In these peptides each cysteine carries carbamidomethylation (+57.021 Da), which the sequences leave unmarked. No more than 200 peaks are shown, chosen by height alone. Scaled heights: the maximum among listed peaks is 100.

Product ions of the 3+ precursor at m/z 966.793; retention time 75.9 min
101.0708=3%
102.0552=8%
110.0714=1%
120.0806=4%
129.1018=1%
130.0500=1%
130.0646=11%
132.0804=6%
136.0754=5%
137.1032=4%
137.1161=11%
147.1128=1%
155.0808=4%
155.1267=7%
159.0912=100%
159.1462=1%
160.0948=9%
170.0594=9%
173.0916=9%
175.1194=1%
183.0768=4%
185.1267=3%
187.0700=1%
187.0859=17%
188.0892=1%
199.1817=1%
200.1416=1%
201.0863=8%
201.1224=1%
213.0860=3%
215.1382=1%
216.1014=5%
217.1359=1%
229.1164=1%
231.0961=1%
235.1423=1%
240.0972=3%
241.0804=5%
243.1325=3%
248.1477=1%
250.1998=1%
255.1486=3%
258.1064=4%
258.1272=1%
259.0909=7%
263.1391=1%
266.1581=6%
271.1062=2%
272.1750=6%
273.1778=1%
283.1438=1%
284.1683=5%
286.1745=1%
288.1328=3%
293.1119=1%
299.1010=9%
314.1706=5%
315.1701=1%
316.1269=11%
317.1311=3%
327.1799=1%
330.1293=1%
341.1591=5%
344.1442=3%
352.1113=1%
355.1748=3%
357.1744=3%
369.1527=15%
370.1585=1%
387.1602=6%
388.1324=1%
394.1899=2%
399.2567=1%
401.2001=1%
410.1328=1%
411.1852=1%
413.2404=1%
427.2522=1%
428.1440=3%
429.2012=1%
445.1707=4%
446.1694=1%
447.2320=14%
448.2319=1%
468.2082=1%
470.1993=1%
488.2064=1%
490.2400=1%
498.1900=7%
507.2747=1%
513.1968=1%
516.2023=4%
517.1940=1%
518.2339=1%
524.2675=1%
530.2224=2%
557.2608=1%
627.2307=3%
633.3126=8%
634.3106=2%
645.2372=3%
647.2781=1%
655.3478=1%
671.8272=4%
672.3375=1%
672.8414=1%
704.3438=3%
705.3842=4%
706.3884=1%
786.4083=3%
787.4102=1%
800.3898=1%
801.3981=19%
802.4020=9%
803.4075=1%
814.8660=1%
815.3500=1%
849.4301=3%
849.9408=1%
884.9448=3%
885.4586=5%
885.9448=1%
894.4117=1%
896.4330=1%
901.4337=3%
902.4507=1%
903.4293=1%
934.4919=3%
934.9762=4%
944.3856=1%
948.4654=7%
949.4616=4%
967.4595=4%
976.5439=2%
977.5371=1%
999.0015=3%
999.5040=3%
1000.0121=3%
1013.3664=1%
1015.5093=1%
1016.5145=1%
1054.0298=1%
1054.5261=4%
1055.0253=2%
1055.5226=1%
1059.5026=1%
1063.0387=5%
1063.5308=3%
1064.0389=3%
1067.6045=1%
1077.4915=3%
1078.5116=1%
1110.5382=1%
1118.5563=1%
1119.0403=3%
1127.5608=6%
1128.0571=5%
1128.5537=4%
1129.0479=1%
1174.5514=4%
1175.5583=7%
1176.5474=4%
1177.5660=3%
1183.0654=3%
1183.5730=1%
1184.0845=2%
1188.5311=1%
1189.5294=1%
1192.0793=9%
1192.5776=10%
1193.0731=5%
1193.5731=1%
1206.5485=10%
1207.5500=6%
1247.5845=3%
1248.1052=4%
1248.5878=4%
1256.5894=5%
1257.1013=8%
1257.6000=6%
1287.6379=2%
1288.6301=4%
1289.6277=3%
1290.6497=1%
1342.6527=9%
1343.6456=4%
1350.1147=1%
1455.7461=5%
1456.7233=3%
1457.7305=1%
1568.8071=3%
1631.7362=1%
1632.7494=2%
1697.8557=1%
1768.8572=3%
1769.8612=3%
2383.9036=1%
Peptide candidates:
#1 EAWEEEQEVAELLK[Label:13C(6)15N(2)]EEFPAWYEK[Label:13C(6)15N(2)] (firm, 99%)
Molecular formula: C121[13C]12H188N24[15N]4O44
Monoisotopic mass: 2897.3618 Da
Backbone bonds with an ion: 21 of 22
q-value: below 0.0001
Source protein: Tyrosine-protein kinase BAZ1B (BAZ1B, Q9UIG0)
Protein positions: 64-86
Taxon: Homo sapiens
Neutral mass: 2897.357 Da
Residues the ladder does not order: E1-A2
Ion assignments: imm Q at 101.0708; a1 at 102.0552; imm F at 120.0806; imm Y at 136.0754; y1-H2O at 137.1161; y1 at 155.1267; imm W at 159.0912; imm W 13C at 160.0948; a2 at 173.0916; b2-H2O at 183.0768; b2 at 201.0863; internal EV-CO at 201.1224; internal EL-CO at 215.1382; internal EV at 229.1164; internal EE-CO at 231.0961; internal EQ-H2O at 240.0972; internal EE-H2O at 241.0804; internal EL at 243.1325; internal LK[Label:13C(6)15N(2)] at 250.1998; internal EQ at 258.1064; internal EE at 259.0909; y2-H2O at 266.1581; y2 at 284.1683; internal WE-CO at 288.1328; internal YE at 293.1119; internal AEL at 314.1706; internal WE at 316.1269; internal WE 13C at 317.1311; internal PAW at 355.1748; internal QEV at 357.1744; b3-H2O at 369.1527; b3-H2O 13C at 370.1585; b3 at 387.1602; internal EEE at 388.1324; y6++ at 401.2001; internal VAEL at 413.2404; internal AELL at 427.2522; internal WEE at 445.1707; y3 at 447.2320; y3 13C at 448.2319; b4-H2O at 498.1900; b4 at 516.2023; internal PAWY at 518.2339; b5-H2O at 627.2307; y4 at 633.3126; y4 13C at 634.3106; b5 at 645.2372; internal PAWYE at 647.2781; y10++ at 671.8272; y5 at 704.3438; y6 at 801.3981; y6 13C at 802.4020; y6 13C2 at 803.4075; y13++ at 849.4301; y14++ at 884.9448; y15++ at 934.4919; y7 at 948.4654; y7 13C at 949.4616; y16++ at 999.0015; y16++ 13C at 999.5040; y16++ 13C2 at 1000.0121; b8-H2O at 1013.3664; y17-H2O++ at 1054.0298; y17-NH3++ at 1054.5261; y17-NH3++ 13C at 1055.0253; y17-NH3++ 13C2 at 1055.5226; y8-H2O at 1059.5026; y17++ at 1063.0387; y8 at 1077.4915; y18-H2O++ at 1118.5563; y18-NH3++ at 1119.0403; y18++ at 1127.5608; y18++ 13C at 1128.0571; y18++ 13C2 at 1128.5537; y18++ 13C3 at 1129.0479; y19-H2O++ at 1183.0654; y19-H2O++ 13C at 1183.5730; y19-H2O++ 13C2 at 1184.0845; y9-H2O at 1188.5311; y9-H2O 13C at 1189.5294; y19++ at 1192.0793; y19++ 13C at 1192.5776; y19++ 13C2 at 1193.0731; y19++ 13C3 at 1193.5731; y9 at 1206.5485; y9 13C at 1207.5500; y20-H2O++ at 1247.5845; y20-NH3++ at 1248.1052; y20++ at 1256.5894; y20++ 13C at 1257.1013; y20++ 13C2 at 1257.6000; y10 at 1342.6527; y10 13C at 1343.6456; y11 at 1455.7461; y12 at 1568.8071; y13 at 1697.8557

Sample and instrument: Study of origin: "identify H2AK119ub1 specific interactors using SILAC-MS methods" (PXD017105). Sampled organism(s): Homo sapiens. Conditions of this sample: strain: HEK293T; material: nuclear extract pull-down; extract: mononucleosome pull-down, in-gel digest; bait: H2AK119ub1 mononucleosome and unmodified H2A mononucleosome mixed. enzyme=trypsin. Tandem mass spectra were obtained on Q Exactive by means of HCD fragmentation.